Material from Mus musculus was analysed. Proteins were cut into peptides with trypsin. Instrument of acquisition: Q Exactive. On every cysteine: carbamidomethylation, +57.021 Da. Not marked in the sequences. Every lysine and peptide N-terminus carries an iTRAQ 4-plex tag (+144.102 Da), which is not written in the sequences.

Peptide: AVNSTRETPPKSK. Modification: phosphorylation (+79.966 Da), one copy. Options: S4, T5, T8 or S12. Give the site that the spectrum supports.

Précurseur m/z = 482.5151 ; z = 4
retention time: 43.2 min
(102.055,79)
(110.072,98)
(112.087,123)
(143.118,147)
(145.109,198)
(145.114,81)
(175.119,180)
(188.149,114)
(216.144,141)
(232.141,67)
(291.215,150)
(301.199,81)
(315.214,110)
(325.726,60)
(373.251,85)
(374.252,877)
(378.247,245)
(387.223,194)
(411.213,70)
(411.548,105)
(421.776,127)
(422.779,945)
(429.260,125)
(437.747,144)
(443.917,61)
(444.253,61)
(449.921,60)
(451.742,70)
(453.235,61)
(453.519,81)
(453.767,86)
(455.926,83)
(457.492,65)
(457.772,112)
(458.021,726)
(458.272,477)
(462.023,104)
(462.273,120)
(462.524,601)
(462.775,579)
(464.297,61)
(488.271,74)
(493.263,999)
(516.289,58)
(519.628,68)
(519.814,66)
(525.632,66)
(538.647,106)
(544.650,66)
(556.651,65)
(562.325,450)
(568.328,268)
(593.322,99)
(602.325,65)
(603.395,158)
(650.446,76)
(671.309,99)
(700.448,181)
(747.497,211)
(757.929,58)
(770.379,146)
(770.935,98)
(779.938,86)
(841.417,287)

Site: T8. Peptide: AVNSTRET[Phospho]PPKSK. b6 2+ at 387.223 and b7 2+ at 451.742 can be explained by T8 but not by T5. The fragment evidence, b6 2+ at 387.223, b7 2+ at 451.742 and b4 at 516.289, agrees with T8 but not with S4. With the modification on T8 there is a fit to y4 2+ at 374.252, y2 at 378.247 and y5 2+ at 422.779; with it on S12 there is not.

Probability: 0.99
Annotated peaks: 102.055 Imm-E, 112.087 Imm-R-NH3, 145.109 tag ion, 188.149 a1, 216.144 b1, 291.215 y1, 315.214 b2, 325.726 y3 2+, 374.252 y4 2+, 378.247 y2, 387.223 b6 2+, 422.779 y5 2+, 429.260 b3, 451.742 b7 2+, 458.021 precursor-H3PO4 4+, 458.272 precursor-H3PO4 4+ iso1, 464.297 y6-H3PO4 2+, 493.263 b8-H3PO4 2+, 516.289 b4, 650.446 y3, 747.497 y4, 757.929 y11-H3PO4 2+